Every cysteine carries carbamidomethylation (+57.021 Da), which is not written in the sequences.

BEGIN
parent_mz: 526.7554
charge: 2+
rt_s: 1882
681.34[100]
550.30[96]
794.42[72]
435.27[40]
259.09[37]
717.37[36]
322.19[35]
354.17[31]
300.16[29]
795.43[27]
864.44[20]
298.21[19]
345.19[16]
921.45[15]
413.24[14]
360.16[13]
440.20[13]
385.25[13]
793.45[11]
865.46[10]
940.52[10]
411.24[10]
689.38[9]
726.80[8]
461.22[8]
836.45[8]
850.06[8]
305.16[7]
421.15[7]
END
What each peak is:
322.19 → y2 +FR
435.27 → y3 +I
550.30 → y4 +D
681.34 → y5 +M
794.42 → y6 +L
259.09 → b2 +EE
305.16 → y2-NH3
354.17 → b3-H2O
360.16 → LMD internal
Possible identities:
* EELMDIFR [0.99]
PTMs: none
Formula: C46H73N11O15S
Calculated monoisotopic mass: 1051.5008 Da
Matched intensity: 60%
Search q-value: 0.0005
Protein: Uncharacterized protein (MXAN_2499, Q1D9F5)
Species: Myxococcus xanthus
Neutral mass: 1051.496 Da

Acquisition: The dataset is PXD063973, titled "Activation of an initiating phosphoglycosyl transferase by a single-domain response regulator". Sample source (organism): Myxococcus xanthus DK 1622. The sample: strain: DK1622 background; material: cells. Protease: trypsin. These are HCD spectra acquired on Orbitrap Exploris 480.